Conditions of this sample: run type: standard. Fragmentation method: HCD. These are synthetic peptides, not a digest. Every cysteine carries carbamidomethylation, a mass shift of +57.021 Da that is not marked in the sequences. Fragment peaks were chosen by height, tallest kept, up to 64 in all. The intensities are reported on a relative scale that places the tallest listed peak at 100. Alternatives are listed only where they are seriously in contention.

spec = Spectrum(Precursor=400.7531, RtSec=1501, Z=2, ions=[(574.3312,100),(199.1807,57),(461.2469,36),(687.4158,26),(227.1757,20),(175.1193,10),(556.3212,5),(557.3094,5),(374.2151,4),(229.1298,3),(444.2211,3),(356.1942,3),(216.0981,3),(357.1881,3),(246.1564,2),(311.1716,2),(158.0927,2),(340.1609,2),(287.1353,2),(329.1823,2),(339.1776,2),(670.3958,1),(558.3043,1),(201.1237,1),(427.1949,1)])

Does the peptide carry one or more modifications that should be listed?
Negative.

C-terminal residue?
Arginine [R].

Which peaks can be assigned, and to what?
{"175.12": "y1", "246.16": "y2", "374.22": "y3", "461.25": "y4", "574.33": "y5", "687.42": "y6", "227.18": "b2", "158.09": "y1-NH3", "229.13": "y2-NH3", "357.19": "y3-NH3", "444.22": "y4-NH3", "556.32": "y5-H2O", "557.31": "y5-NH3", "670.40": "y6-NH3", "199.18": "a2", "201.12": "internal LS", "216.10": "internal SQ", "287.14": "internal SQA", "311.17": "internal LSQ-H2O", "329.18": "internal LSQ"}

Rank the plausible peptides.
- ILLSQAR	0.99

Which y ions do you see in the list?
y1, y2, y3, y4, y5 and y6.

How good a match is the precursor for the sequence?
The calculated m/z equals 400.7531; accordingly, the error equals +0.1 ppm.

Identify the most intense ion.
The peak at m/z 574.3312 is the ion y5, which here means the last 5 residues (LSQAR), charge 1+.